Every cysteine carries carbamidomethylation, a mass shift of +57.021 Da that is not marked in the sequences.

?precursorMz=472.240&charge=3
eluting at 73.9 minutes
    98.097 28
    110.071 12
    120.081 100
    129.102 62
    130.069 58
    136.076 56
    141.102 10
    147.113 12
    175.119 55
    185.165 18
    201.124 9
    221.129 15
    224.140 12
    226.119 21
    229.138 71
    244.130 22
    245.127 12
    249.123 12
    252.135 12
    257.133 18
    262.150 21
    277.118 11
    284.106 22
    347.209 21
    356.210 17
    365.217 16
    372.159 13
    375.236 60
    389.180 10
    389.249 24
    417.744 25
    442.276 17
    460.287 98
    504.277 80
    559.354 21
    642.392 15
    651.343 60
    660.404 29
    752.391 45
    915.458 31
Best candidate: (+26)-VMDKYTFELSR (prob. 85%)
Modifications: an acetaldehyde adduct on the N-terminus
Backbone bonds with an ion: 9 of 10
Source protein: Vitamin D-binding protein (GC, P02774)
Protein positions: 342-352
Species: Homo sapiens
Measured neutral mass: 1413.698 Da
Stretches of unproven order: V1-M2
Peak annotations: {"y1": 175.119, "y2": 262.150, "y3": 375.236, "y4": 504.277, "y5": 651.343, "y6": 752.391, "y7": 915.458, "b2": 257.133, "b3": 372.159, "y2-17": 245.127, "y4-17^2": 244.130, "a1": 98.097, "a2": 229.138, "internal LS": 201.124, "internal TF-28": 221.129, "internal TF": 249.123, "internal FE": 277.118, "imm F": 120.081, "imm Y": 136.076}

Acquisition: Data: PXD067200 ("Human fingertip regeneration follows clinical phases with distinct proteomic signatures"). organism=Homo sapiens. Conditions of this sample: material: wound fluid; clinical group: fingertip amputation wound; treatment: silicone finger cap. Proteins were cut into peptides with trypsin. These spectra were measured on Q Exactive HF.